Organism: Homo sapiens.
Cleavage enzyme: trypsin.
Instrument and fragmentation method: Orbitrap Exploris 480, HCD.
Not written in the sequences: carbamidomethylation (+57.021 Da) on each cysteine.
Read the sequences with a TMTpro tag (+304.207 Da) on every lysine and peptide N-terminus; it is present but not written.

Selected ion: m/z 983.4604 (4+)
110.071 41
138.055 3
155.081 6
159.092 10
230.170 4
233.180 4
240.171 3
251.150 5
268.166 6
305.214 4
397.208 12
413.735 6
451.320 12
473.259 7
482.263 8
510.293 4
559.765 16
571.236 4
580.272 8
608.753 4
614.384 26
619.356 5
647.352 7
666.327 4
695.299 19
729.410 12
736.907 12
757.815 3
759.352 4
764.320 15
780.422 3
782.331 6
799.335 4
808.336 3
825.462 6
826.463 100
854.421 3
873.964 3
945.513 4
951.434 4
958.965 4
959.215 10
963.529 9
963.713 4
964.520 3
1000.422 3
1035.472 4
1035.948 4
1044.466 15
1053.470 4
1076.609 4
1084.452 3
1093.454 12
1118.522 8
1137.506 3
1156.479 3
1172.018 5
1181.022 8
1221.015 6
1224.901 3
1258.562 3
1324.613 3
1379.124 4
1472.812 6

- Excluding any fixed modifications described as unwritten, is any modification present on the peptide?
  Yes, it carries phosphorylation on T7.

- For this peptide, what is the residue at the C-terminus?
  The residue is lysine (K).

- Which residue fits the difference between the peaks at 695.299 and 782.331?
  Subtraction gives 87.032, which matches the residue mass of serine (S) (87.032).

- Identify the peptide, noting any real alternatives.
  CDDSPRT[Phospho]PSNTPSAEADWSPGLELHPDYK
Match probability: 0.90
Also possible: CDDS[Phospho]PRTPSNTPSAEADWSPGLELHPDYK [0.05]

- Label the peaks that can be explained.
  * 826.463 = y4
* 110.071 = Imm-H
* 614.384 = y2
* 695.299 = b3
* 559.765 = b7-H3PO4(2+)
* 764.320 = b4-H2O
* 1044.466 = b17-H3PO4(2+)
* 736.907 = y10(2+)
* 1093.454 = b17(2+)
* 397.208 = int(PGLE)
* 451.320 = y1
* 729.410 = y3
* 159.092 = Imm-W
* 959.215 = parent-H3PO4(4+) iso1
* 963.529 = y5
* 1118.522 = b7-H3PO4
* 580.272 = b2
* 1181.022 = b19-H3PO4(2+)
* 482.263 = y5(2+)
* 473.259 = y5-H2O(2+)
* 647.352 = int(PGLELH)
* 1472.812 = y10
* 155.081 = int(PG)
* 268.166 = int(PGL)
* 413.735 = y4(2+)
* 782.331 = b4
* 1221.015 = b19-H2O(2+)
* 251.150 = int(LH)
* 305.214 = whole tag
* 510.293 = int(PGLEL)
* 945.513 = y5-H2O
* 799.335 = b11-H2O(2+)
* 571.236 = int(PSAEAD)
* 958.965 = parent-H3PO4(4+)
* 1035.948 = b16(2+)
* 1076.609 = y6
* 608.753 = b7(2+)
* 759.352 = b11-H3PO4(2+)
* 951.434 = b15-H3PO4(2+)
* 1379.124 = b23-H3PO4(2+)
* 808.336 = b11(2+)
* 1137.506 = b18-H3PO4(2+)
* 780.422 = y11(2+)
* 1000.422 = b15(2+)
* 1084.452 = b17-H2O(2+)
* 757.815 = b10(2+)